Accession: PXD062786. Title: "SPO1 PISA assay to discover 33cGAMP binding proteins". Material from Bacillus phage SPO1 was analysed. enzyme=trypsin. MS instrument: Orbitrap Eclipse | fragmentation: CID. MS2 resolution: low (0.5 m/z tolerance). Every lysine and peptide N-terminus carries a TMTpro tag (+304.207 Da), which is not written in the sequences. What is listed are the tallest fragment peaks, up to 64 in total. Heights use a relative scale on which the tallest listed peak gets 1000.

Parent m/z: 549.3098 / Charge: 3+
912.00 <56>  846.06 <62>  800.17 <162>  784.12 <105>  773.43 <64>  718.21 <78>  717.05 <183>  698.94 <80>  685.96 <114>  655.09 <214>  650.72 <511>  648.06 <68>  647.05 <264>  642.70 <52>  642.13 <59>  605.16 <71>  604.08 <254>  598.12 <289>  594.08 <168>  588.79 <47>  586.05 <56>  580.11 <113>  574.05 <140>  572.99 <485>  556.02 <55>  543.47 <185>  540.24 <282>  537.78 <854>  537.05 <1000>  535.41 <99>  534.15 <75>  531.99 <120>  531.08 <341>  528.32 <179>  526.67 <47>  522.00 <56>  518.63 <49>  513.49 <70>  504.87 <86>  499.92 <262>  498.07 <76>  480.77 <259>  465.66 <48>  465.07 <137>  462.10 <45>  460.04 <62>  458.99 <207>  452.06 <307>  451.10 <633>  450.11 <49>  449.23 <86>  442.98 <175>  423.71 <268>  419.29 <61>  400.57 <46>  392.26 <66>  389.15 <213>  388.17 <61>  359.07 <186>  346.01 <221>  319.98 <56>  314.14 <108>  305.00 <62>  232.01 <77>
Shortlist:
#1 AEVLENLNLNGR - 99%
Formula: C64[13C]7H121N19[15N]2O23; Calculated mass: 1644.9120 Da; Precursor error: -2.7 ppm; Explained intensity: 41%; Backbone bonds with an ion: 9 of 11; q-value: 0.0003; Stretches of unproven order: A1-E2, G11-R12
Fragment matches: {"537.05": "b7^2+", "650.72": "b9^2+", "572.99": "y5", "480.77": "b6^2+", "604.08": "b3", "346.01": "y3", "458.99": "y4", "717.05": "b4", "528.32": "b7-H2O^2+", "594.08": "b8^2+", "800.17": "y7", "574.05": "y5 isotope", "465.07": "y8^2+", "685.96": "y6", "504.87": "b2", "718.21": "b4 isotope", "232.01": "y2", "605.16": "b3 isotope", "460.04": "y4 isotope", "556.02": "y5-NH3", "400.57": "y7^2+"}